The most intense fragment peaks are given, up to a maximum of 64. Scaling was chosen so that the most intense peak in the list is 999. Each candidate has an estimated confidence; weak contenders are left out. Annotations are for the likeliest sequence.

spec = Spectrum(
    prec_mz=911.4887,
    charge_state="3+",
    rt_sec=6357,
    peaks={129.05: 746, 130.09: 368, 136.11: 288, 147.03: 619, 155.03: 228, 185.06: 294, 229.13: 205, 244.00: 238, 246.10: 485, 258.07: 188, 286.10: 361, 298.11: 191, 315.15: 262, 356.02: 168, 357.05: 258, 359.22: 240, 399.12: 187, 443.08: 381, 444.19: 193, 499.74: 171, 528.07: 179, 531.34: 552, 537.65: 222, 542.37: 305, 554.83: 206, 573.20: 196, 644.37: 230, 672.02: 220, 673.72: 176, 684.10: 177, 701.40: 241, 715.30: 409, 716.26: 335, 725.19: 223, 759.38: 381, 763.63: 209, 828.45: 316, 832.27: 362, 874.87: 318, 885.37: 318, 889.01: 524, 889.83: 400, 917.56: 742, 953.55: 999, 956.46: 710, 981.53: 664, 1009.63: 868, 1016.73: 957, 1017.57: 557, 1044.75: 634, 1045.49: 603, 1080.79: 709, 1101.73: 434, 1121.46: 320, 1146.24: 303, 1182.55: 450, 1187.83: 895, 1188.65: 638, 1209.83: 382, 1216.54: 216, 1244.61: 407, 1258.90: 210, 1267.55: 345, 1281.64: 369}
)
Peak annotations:
129.05,b2 or y1-H2O
147.03,y1
229.13,y2-NH3
246.10,y2
315.15,b4
359.22,y3
531.34,y5
537.65,b11^2
573.20,b6
644.37,y6
672.02,b13^2
673.72,b20^3
684.10,b7-NH3
701.40,b7
715.30,y7 or b14^2
828.45,y8
832.27,b16^2
889.01,b17^2
917.56,b18^2
956.46,y10
981.53,y19^2
1009.63,b20^2
1016.73,y20^2
1080.79,y21^2
1101.73,b22^2
1187.83,b24^2
1209.83,y23^2
1216.54,y12
1244.61,b25^2
1267.55,y24^2
Possible peptides:
  AGADEEKAETARLSSFIGAIAIGDLVK (0.99)
PTMs: none
Formula: C119H198N32O41
Monoisotopic mass: 2731.4392 Da
Error: +1.8 ppm
Bond coverage: 18 of 26
Neutral mass: 2731.444 Da
Residues whose order the peaks leave open: A1-A3, E9-A11, R12-L13, G23-D24

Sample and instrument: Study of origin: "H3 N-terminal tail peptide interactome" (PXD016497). Organism(s): Xenopus laevis. The sample: material: egg extract; extract: biotinylated H3.3 N-terminal tail peptide pull-down, streptavidin beads. Cleaved with trypsin. Acquired on Orbitrap Fusion with HCD. Expect fragment mass errors of up to 0.5 m/z.